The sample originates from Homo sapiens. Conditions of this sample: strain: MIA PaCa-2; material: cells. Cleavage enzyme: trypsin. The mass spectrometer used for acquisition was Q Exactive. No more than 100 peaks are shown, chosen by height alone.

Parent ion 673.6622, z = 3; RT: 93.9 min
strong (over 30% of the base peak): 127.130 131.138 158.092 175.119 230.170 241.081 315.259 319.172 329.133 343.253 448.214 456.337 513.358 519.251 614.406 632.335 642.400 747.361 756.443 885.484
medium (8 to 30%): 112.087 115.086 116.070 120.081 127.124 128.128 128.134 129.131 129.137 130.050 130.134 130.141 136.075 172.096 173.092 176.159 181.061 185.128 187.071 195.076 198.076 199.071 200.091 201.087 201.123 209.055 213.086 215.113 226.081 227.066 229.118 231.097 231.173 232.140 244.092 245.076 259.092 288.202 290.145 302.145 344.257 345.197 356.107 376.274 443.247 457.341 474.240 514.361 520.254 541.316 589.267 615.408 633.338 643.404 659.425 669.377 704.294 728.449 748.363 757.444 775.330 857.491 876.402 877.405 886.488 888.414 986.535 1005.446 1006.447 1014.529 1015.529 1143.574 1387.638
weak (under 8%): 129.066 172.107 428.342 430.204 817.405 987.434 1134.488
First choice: [+229.1629]-ILGENEEEEDLAESGR
Chance of being right: 0.99
Mods: a TMT 6/10/11-plex tag on the N-terminus
Formula: C80[13C]4H136N21[15N]O35
Precursor mass error: +0.2 ppm
Cleavages seen: 15 of 15
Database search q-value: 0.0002
Protein: Probable RNA-binding protein 19 (RBM19, Q9Y4C8)
Location: 388-403
Measured neutral mass: 2017.965 Da
Residues whose order the peaks leave open: none
Peak annotations:
175.119,y(1)
232.140,y(2)
319.172,y(3)
448.214,y(4)
519.251,y(5)
632.335,y(6)
747.361,y(7)
876.402,y(8)
1005.446,y(9)
1134.488,y(10)
343.253,b(1)
456.337,b(2)
513.358,b(3)
642.400,b(4)
756.443,b(5)
885.484,b(6)
1014.529,b(7)
1143.574,b(8)
1387.638,b(10)
158.092,y(1)-NH3
215.113,y(2)-NH3
302.145,y(3)-NH3
430.204,y(4)-H2O
987.434,y(9)-H2O
315.259,a(1)
428.342,a(2)
614.406,a(4)
728.449,a(5)
857.491,a(6)
986.535,a(7)
173.092,internal-AE-CO
185.128,internal-LA
187.071,internal-GE
201.087,internal-AE
201.123,internal-DL-CO
226.081,internal-EN-H2O
227.066,internal-ED-H2O
229.118,internal-DL
231.097,internal-EE-CO
241.081,internal-EE-H2O
244.092,internal-EN
245.076,internal-ED
259.092,internal-EE
112.087,R-NH3 immonium
230.170,cleaved tag
127.124,tag reporter
127.130,tag reporter
128.128,tag reporter
128.134,tag reporter
129.131,tag reporter
129.137,tag reporter
130.134,tag reporter
130.141,tag reporter
131.138,tag reporter
231.173,cleaved tag iso1
344.257,b(1) iso1
457.341,b(2) iso1
514.361,b(3) iso1
520.254,y(5) iso1
615.408,a(4) iso1
633.338,y(6) iso1
643.404,b(4) iso1
748.363,y(7) iso1
757.444,b(5) iso1
877.405,y(8) iso1
886.488,b(6) iso1
1006.447,y(9) iso1
1015.529,b(7) iso1